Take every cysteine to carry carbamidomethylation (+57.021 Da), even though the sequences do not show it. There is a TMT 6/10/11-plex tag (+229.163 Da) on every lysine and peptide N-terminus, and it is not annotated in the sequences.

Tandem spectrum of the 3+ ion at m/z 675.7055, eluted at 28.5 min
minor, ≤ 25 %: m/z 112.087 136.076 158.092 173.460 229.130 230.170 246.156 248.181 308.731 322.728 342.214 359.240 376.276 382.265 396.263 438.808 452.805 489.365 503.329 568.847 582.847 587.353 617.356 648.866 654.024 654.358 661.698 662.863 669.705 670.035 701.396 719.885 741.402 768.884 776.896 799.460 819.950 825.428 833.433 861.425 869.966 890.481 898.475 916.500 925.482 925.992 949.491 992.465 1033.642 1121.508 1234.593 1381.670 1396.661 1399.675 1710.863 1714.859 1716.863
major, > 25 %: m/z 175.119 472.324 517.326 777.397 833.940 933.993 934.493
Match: GKFLEMCNDLLAR
Est. probability: 99%
Mods: only the fixed ones | Calculated mass: 2024.0953 Da | Mass error: -0.3 ppm | Intensity explained: 65% | Organism: Homo sapiens | Precursor neutral mass: 2024.095 Da
Fragment annotation: b9^2 = 777.397 | y4 = 472.324 | b5^2 = 517.326 | b10^2 = 833.940 | y1 = 175.119 | precursor-NH3^3 = 670.035 | y8 = 992.465 | tag ion = 230.170 | b11^2 = 890.481 | b4^2 = 452.805 | b6^2 = 582.847 | y9 = 1121.508 | y7 = 861.425 | b12^2 = 925.992 | b7^2 = 662.863 | precursor-H2O^3 = 669.705 | b3^2 = 396.263 | b8^2 = 719.885 | y6 = 701.396 | y2-NH3 = 229.130 | y10 = 1234.593 | y11 = 1381.670 | y1-NH3 = 158.092 | b9-NH3^2 = 768.884 | b2^2 = 322.728 | b5 = 1033.642 | y5 = 587.353 | y2 = 246.156 | y3 = 359.240 | y3-NH3 = 342.214 | imm. R-NH3 = 112.087 | y12^2 = 869.966 | b10-NH3^2 = 825.428

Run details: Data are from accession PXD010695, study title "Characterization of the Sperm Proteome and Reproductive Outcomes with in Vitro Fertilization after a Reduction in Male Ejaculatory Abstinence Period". In terms of species, the sample is from Homo sapiens. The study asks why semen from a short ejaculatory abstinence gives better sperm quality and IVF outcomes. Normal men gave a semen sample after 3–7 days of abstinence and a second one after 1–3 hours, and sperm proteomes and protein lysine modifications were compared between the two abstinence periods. The sample: material: sperm from semen; clinical group: normal. The peptides result from digestion with trypsin. MS instrument: Orbitrap Fusion | fragmentation: HCD.